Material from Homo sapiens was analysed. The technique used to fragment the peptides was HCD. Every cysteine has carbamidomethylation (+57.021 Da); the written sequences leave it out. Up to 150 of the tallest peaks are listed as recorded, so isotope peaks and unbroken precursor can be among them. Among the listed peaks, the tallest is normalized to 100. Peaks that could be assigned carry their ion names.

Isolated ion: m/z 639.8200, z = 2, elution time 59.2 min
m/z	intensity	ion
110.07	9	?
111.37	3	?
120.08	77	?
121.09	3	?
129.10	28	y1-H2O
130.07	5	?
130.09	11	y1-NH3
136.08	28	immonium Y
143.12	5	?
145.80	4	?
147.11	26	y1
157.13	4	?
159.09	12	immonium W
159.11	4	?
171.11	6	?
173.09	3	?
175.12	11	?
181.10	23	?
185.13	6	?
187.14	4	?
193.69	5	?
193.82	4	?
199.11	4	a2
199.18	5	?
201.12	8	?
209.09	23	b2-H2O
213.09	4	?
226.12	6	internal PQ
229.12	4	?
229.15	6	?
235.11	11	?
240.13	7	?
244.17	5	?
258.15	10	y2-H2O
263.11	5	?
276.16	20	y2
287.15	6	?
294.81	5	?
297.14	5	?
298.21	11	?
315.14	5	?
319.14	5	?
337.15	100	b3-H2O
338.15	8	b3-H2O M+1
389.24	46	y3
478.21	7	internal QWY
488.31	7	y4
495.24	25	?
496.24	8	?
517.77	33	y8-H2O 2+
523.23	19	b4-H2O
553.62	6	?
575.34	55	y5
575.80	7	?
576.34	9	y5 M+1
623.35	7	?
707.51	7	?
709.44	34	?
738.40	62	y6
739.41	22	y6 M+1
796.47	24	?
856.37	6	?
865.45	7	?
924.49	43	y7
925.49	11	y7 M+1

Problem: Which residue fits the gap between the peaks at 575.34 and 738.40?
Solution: With a residue mass of 163.06, tyrosine (Y) matches the gap of 163.06.

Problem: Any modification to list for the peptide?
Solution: No modification to report.

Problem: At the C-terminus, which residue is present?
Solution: That is lysine (K).

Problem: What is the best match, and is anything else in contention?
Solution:
- EPQWYSVLEK	0.99

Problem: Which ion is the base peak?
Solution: m/z 337.15, ion b3-H2O, the first 3 residues (EPQ), charge 1+ after loss of water.

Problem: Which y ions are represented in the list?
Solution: y1, y2, y3, y4, y5, y6 and y7.